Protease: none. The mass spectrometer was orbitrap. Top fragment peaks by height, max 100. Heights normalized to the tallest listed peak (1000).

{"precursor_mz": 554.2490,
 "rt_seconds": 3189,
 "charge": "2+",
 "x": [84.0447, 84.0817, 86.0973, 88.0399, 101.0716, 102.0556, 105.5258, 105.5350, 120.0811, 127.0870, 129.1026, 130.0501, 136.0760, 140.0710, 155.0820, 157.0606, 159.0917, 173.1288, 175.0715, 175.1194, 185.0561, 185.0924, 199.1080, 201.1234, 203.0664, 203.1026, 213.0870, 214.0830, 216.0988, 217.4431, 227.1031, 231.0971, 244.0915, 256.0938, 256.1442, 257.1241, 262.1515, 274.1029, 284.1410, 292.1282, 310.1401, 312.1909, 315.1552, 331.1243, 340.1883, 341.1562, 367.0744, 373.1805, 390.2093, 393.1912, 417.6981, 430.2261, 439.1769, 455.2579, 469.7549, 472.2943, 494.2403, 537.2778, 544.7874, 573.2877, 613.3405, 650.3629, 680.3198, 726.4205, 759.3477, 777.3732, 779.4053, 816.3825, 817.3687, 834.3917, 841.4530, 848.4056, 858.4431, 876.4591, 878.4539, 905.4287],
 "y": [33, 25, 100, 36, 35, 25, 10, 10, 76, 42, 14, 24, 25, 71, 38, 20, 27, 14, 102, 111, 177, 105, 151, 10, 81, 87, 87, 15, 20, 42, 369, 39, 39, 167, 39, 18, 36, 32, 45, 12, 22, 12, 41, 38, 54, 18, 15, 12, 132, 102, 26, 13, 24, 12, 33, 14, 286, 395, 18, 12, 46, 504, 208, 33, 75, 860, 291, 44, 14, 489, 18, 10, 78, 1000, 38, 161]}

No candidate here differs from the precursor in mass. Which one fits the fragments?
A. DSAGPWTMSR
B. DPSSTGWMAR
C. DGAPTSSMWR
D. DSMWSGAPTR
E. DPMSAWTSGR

A, which is DSAGPWTMSR. Ion types: b and y; matched: 12 for A, 2 for B, 2 for C, 3 for D and 2 for E.

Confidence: firm, 99%
Interpreted peaks:
mz,ion
777.3732,y6
834.3917,y7
494.2403,y4
680.3198,y5
185.0561,b2-H2O
256.0938,b3-H2O
905.4287,y8
175.1194,y1
393.1912,y3
175.0715,a2
203.0664,b2
284.1410,internal PW
816.3825,y7-H2O
127.0870,internal GP-CO
256.1442,internal PW-CO
155.0820,internal GP
331.1243,b4
262.1515,y2
88.0399,a1
274.1029,b3
159.0917,Imm-W
417.6981,y7 2+
216.0988,internal SAG
817.3687,y7-NH3